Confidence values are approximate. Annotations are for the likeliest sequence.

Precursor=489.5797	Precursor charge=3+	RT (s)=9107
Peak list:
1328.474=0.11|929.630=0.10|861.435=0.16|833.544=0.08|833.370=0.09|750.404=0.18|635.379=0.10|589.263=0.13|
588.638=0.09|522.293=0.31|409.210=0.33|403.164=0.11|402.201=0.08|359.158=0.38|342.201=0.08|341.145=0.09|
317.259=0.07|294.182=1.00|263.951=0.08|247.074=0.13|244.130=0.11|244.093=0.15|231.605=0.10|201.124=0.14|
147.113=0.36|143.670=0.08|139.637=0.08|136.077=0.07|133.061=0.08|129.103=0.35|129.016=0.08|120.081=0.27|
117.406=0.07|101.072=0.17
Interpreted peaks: 147.113 (y1); 294.182 (y2); 409.210 (y3); 522.293 (y4); 635.379 (y5); 750.404 (y6); 244.130 (b2); 359.158 (b3); 589.263 (b5); 129.103 (y1-H2O); 861.435 (y7-NH3); 341.145 (b3-H2O); 244.093 (internal QD); 247.074 (internal DM); 342.201 (internal DLL); 101.072 (imm Q); 120.081 (imm F)
Sequences that fit:
1) DKDMVQDLLDFK (99%)
Theoretical neutral mass: 1465.7123 Da
Precursor mass error: +3.4 ppm
Matched intensity: 74%
Bond coverage: 9 of 11
From protein: Cullin-4A (CUL4A, Q13619)
Observed mass: 1465.717 Da
Residues the ladder does not order: D1-K2, M4-V5

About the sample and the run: The analysed material came from Homo sapiens. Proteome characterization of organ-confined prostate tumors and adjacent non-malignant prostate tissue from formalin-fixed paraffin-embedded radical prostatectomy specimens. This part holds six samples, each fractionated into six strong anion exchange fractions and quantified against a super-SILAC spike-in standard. Proteins were proteolysed with trypsin. MS/MS fragmentation: HCD.